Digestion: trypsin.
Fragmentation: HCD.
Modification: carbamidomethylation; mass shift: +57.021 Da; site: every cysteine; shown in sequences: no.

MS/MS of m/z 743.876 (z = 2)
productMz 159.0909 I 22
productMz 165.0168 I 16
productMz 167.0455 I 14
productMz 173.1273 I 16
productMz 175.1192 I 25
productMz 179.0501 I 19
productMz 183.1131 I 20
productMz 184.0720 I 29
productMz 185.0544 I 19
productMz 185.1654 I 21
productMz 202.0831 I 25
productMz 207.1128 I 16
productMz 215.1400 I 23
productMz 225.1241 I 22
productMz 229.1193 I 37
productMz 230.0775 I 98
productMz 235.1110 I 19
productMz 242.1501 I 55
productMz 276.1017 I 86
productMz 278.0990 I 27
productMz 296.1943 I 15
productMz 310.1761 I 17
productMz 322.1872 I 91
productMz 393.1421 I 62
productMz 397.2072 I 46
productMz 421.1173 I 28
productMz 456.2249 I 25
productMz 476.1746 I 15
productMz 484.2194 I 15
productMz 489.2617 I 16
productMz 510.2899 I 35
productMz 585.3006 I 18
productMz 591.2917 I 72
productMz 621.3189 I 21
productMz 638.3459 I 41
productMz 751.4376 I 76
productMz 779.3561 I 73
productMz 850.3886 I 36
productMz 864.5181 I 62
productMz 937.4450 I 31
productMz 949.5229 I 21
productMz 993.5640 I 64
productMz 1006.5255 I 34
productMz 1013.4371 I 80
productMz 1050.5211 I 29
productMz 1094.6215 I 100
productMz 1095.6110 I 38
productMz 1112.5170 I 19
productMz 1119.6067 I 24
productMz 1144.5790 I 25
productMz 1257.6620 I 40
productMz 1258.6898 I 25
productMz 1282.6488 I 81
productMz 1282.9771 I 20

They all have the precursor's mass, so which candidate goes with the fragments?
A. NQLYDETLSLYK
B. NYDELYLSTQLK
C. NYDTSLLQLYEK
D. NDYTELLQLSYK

D, that is, NDYTELLQLSYK. Series b and y, matched ions: 2 for A, 2 for B, 3 for C and 11 for D.

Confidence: 99%
Peak annotations: a2 (202.0831), b2 (230.0775), y2 (310.1761), b3 (393.1421), y3 (397.2072), b4-H2O (476.1746), y4 (510.2899), y5-NH3 (621.3189), y5 (638.3459), y6 (751.4376), y7 (864.5181), y8 (993.5640), y9 (1094.6215), y10 (1257.6620)
Another precursor seems to contribute: IQQISEHIGIVYAGMPGDFR [z=3] - y1 (175.1192), b2 (242.1501), y2 (322.1872), y5 (591.2917), y7 (779.3561), y8 (850.3886), b9 (1006.5255), y10 (1112.5170)